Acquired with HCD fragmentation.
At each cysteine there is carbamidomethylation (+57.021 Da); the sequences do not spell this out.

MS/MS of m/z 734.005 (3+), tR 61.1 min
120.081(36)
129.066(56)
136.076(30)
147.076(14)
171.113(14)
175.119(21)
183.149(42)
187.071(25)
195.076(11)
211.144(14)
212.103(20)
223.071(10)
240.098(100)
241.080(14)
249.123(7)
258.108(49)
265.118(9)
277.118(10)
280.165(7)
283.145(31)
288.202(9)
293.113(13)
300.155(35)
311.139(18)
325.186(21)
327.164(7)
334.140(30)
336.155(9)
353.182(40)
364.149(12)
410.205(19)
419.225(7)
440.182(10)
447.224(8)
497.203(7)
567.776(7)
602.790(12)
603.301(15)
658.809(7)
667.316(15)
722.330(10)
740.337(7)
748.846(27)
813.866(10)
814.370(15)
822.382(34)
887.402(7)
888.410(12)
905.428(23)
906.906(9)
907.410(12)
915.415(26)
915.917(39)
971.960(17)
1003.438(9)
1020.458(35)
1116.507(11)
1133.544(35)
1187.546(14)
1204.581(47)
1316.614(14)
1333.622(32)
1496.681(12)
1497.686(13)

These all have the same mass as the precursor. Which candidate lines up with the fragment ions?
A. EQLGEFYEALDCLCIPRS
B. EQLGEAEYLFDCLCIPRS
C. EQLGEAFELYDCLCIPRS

The answer is A. Matched b and y ion counts: 13 for A, 7 for B and 6 for C.

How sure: very high
Peak labels:
120.081 imm. F
136.076 imm. Y
171.113 LG internal
183.149 IP-CO internal
187.071 GE internal
211.144 IP internal
240.098 b2-H2O
241.080 b2-NH3
249.123 EF-CO internal
258.108 b2
265.118 YE-CO internal
277.118 EF internal
283.145 FY-CO internal
293.113 YE internal
300.155 LGE internal
311.139 FY internal
334.140 GEF internal
353.182 b3-H2O
364.149 YEA internal
410.205 b4-H2O
440.182 EFY internal
447.224 LGEF internal
497.203 GEFY internal
602.790 y10^2+
667.316 y11^2+
740.337 y12-NH3^2+
748.846 y12^2+
813.866 y13-NH3^2+
814.370 y13-NH3^2+ isotope
822.382 y13^2+
888.410 y7-NH3
905.428 y7
906.906 y15-NH3^2+
907.410 y15-NH3^2+ isotope
915.415 y15^2+
915.917 y15^2+ isotope
971.960 y16^2+
1003.438 y8-NH3
1020.458 y8
1116.507 y9-NH3
1133.544 y9
1187.546 y10-NH3
1204.581 y10
1333.622 y11
1496.681 y12
1497.686 y12 isotope